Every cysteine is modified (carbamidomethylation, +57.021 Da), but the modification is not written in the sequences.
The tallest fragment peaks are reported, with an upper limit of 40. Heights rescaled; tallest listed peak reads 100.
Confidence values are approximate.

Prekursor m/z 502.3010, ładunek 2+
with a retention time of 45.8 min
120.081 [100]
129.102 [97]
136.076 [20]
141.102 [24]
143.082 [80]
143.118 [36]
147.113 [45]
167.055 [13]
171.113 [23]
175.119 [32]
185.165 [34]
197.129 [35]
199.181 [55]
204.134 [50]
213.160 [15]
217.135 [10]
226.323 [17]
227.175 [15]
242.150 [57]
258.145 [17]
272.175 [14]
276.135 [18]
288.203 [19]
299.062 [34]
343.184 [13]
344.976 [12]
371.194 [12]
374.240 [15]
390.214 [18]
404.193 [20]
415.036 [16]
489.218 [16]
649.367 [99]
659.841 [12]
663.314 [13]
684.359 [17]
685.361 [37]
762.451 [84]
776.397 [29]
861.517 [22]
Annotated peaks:
- y1, 147.11
- y3, 374.24
- y5, 649.37
- y6, 762.45
- y7, 861.52
- b2, 143.08
- b3, 242.15
- y1-H2O, 129.10
- int(FQQ), 404.19
- F immonium, 120.08
Candidate: AAVLFQQVK
Confidence: very high, 99%
Precursor mass error: +1.2 ppm
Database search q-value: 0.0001
Source protein: WD repeat-containing protein 7 (Wdr7, Q9ERH3)
Residues: 739-747
Protein's organism: Rattus norvegicus
Observed mass: 1002.587 Da
Residues whose order the peaks leave open: F5-Q6, Q7-V8

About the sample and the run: The sample was obtained from Rattus norvegicus. Sample conditions: strain: Brown Norway; material: visual cortex. Proteins were proteolysed with trypsin. The instrument was Orbitrap Exploris 480.